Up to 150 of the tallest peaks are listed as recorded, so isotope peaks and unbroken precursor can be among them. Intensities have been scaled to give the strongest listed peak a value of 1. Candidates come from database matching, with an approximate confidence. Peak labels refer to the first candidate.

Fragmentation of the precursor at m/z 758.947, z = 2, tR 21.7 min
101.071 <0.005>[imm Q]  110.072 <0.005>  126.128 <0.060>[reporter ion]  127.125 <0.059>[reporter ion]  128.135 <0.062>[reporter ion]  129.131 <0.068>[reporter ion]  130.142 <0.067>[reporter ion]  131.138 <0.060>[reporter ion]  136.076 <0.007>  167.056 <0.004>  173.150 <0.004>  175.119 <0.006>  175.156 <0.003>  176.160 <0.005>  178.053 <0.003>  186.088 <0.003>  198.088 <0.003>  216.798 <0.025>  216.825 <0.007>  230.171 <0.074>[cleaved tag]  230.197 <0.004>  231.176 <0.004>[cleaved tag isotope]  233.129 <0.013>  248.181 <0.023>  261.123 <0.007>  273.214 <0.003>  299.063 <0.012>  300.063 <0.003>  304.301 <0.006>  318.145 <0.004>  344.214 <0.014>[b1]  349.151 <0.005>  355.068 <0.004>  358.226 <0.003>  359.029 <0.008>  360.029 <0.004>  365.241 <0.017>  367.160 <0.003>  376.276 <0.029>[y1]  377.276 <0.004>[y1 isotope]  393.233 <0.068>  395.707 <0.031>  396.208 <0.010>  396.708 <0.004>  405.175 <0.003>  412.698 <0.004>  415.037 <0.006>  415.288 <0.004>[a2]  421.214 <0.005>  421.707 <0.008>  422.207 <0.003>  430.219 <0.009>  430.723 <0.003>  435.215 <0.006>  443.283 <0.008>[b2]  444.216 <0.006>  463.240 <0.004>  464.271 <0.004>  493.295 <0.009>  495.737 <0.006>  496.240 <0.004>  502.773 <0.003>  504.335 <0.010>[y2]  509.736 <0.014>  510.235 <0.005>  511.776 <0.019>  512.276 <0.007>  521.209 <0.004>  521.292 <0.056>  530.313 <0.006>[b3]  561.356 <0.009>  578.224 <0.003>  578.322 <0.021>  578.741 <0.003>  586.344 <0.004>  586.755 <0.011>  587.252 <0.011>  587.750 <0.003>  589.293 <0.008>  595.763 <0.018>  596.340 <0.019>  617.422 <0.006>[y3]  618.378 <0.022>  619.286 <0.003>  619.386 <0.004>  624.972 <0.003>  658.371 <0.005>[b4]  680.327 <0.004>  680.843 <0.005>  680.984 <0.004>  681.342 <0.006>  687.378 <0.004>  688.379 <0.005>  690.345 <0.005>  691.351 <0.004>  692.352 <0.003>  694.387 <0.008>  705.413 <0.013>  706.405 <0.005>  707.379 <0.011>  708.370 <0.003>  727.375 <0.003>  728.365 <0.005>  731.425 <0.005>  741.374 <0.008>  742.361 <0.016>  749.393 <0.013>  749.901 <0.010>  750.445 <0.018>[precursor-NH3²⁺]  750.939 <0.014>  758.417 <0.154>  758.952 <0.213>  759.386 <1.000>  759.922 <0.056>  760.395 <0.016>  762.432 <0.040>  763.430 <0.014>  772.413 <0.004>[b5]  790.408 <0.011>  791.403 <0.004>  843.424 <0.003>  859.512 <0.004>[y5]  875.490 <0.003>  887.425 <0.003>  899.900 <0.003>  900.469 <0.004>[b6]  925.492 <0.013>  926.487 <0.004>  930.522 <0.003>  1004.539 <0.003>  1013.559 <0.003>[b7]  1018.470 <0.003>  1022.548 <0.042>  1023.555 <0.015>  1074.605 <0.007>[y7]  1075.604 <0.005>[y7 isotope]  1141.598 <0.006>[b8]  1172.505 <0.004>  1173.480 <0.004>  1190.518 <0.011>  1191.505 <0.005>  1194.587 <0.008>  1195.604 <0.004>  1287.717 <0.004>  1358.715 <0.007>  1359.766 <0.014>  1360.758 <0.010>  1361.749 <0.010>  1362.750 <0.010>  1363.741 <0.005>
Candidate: (tmt)-NVSQNQLQK(tmt) [0.90]
Monoisotopic mass: 1515.8775 Da
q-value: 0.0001
Precursor neutral mass: 1515.879 Da
Order not fixed by the main ion series: none

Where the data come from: The sample derives from Rattus norvegicus. Sample conditions: material: adenohypophysis; multiplexed conditions: negative control and GnRH (gonadorelin) treated. The protease used was trypsin. Acquisition details: instrument Q Exactive HF, fragmentation HCD.